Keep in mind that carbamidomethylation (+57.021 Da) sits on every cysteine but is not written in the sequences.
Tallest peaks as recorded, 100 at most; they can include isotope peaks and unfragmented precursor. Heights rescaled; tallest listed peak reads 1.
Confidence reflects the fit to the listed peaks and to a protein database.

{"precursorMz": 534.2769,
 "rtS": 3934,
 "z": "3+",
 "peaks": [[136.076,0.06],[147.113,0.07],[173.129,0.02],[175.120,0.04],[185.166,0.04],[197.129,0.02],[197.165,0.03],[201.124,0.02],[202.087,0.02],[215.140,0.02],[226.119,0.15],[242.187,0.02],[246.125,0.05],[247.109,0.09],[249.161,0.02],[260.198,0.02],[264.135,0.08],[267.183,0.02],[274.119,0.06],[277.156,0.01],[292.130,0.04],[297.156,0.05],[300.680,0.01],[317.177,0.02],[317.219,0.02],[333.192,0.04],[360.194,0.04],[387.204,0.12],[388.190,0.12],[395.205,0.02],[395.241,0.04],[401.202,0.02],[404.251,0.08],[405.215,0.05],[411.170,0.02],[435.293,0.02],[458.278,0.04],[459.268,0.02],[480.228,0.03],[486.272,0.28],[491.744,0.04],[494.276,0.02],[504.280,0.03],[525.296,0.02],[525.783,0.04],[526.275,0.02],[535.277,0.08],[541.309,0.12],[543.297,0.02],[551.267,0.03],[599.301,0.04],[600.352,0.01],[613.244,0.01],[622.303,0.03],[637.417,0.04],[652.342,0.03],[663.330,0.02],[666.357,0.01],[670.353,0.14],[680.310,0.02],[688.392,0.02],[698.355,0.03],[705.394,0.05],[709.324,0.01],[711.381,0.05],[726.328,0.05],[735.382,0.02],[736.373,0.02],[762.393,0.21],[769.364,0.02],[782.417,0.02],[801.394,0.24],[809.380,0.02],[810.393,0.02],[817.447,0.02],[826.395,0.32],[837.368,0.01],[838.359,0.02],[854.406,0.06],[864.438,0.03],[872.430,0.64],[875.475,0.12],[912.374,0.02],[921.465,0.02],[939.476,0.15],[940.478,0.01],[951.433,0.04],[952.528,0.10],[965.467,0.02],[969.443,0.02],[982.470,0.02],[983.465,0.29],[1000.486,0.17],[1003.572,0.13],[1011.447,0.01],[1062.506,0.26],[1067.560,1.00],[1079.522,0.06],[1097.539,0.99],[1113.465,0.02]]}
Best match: QYLVPQAMEHSGLK
Conf.: near certain
PTMs: none; Monoisotopic mass: 1599.8079 Da; Mass error: +0.6 ppm; Intensity explained: 52%; Bonds covered: 12 of 13; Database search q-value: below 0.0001; Measured neutral mass: 1599.809 Da
Peak assignments: imm(Y) (136.076), y1 (147.113), internal VP (197.129), internal PQ (226.119), internal YL-28 (249.161), y2 (260.198), a2 (264.135), b2-18 (274.119), internal YL (277.156), b2 (292.130), internal PQA (297.156), y3 (317.219), b3-18 (387.204), b3-17 (388.190), internal HSGL (395.205), y7^2 (401.202), y4 (404.251), b3 (405.215), b4-18 (486.272), y9-18^2 (491.744), b4 (504.280), y5 (541.309), y6-18 (652.342), y6 (670.353), b6-18 (711.381), b7-18 (782.417), y7 (801.394), y8 (872.430), y9-18 (982.470), y9-17 (983.465), y9 (1000.486), y10-18 (1079.522), y10 (1097.539)
Likely co-fragmented peptide: KLGFAAM[Oxidation]WK, 2+, precursor 534.29. Ions: b2 (242.187), y2 (333.192), y3 (480.228), y4 (551.267), y5 (622.303), b7 (735.382), y7 (826.395), b8 (921.465), y8 (939.476)

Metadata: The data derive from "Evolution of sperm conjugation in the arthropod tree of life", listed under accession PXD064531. Sample conditions: organism: Cuerna striata; material: spermatostyles (pooled from several males); extract: SDS-PAGE gel slice, in-gel tryptic digest; fraction: gel slice 2. Enzyme: trypsin. Mass spectrometer: Orbitrap Fusion Lumos.